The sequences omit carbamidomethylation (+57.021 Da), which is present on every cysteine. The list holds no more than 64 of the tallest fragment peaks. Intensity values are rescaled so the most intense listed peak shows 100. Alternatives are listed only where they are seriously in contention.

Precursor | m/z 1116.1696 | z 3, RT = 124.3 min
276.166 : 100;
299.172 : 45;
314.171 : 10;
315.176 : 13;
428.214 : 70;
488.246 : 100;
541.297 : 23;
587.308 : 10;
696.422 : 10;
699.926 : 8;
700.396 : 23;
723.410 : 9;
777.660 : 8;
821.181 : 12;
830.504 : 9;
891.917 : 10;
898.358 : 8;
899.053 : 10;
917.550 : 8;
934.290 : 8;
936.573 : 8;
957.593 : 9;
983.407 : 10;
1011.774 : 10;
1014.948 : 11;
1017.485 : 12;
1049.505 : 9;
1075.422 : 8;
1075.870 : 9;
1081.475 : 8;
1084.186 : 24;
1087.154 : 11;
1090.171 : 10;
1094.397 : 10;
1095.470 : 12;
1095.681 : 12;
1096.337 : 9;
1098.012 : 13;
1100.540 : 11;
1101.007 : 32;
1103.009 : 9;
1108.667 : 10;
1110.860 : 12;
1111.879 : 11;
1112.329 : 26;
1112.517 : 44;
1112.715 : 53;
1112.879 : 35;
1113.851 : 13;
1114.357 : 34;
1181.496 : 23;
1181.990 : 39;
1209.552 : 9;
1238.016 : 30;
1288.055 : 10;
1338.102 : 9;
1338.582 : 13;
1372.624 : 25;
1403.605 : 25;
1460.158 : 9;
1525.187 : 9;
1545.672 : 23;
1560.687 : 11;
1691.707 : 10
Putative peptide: NLAEIMTVLSDN(deam)SEHFGDYCFSDLVPDTR
Conf.: low
Other contenders: -
Precursor neutral mass: 3345.487 Da
Annotation: 276.17 (y2), 299.17 (b3), 314.17 (internal LAE), 428.21 (b4), 488.25 (y4), 541.30 (b5), 587.31 (y5), 700.40 (y6), 1049.51 (y9), 1181.50 (y20 2+), 1181.99 (y20 2+ M+1), 1209.55 (y10), 1238.02 (y21 2+), 1338.10 (y23 2+), 1372.62 (y11), 1403.61 (y24 2+), 1460.16 (y25 2+), 1691.71 (y14)

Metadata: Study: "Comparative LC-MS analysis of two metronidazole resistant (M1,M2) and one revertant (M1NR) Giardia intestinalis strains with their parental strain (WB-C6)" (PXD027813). organism=Giardia lamblia ATCC 50803. Experimental condition: material: trophozoite cells; medium: TYI-S-33; strain: WB-C6; genotype: parental, metronidazole sensitive. Cleaved with trypsin. MS/MS on Q Exactive Plus, fragmentation by HCD.